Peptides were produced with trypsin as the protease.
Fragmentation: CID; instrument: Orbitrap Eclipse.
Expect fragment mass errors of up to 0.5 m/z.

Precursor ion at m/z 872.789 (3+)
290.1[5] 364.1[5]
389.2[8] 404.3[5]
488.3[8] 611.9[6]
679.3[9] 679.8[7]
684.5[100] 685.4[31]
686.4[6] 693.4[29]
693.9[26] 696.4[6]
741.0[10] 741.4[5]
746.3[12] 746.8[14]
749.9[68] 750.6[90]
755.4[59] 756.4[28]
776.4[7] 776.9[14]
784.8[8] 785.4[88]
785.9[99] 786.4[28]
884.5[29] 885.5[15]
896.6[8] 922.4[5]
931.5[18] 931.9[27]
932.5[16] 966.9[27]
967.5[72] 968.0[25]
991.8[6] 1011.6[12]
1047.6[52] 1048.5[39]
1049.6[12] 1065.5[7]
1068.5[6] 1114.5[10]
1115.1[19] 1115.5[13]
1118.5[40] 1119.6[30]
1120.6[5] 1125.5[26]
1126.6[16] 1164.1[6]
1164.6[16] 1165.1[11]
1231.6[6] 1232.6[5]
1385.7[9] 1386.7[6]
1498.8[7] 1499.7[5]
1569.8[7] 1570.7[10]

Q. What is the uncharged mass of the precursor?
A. 2615.345 Da; that is (m/z − 1.00728) times 3.

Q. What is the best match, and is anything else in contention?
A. [TMTpro]-VEYSLDGGPYLAYEAPVVVDR (99%)

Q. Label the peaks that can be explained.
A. 290.1 y2+ | 389.2 y3+ | 404.3 b1+ | 488.3 y4+ | 611.9 b9++ | 679.3 b3-NH3+ | 684.5 y6+ | 685.4 y6+ isotope | 693.4 b10++ | 696.4 b3+ | 741.0 b11-H2O++ | 746.8 y13++ | 749.9 b11++ | 755.4 y7+ | 756.4 y7+ isotope | 776.4 b12-H2O++ | 785.9 b12++ | 884.5 y8+ | 885.5 y8+ isotope | 896.6 b5+ | 922.4 b14-H2O++ | 931.9 b14++ | 967.5 b15++ | 1011.6 b6+ | 1047.6 y9+ | 1048.5 y9+ isotope | 1068.5 b7+ | 1115.1 b18++ | 1118.5 y10+ | 1119.6 y10+ isotope | 1125.5 b8+ | 1126.6 b8+ isotope | 1164.6 b19++ | 1231.6 y11+ | 1232.6 y11+ isotope | 1385.7 b10+ | 1386.7 b10+ isotope | 1498.8 b11+ | 1499.7 b11+ isotope | 1569.8 b12+

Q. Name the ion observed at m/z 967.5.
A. Ion: b15++. m/z: 967.5. Corresponds to the first 15 residues (VEYSLDGGPYLAYEA), charge 2+.

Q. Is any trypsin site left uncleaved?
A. Zero missed sites.

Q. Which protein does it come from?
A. Glycosyl hydrolase (KY5_7052c, A0A291QJS6), residues 384 to 404.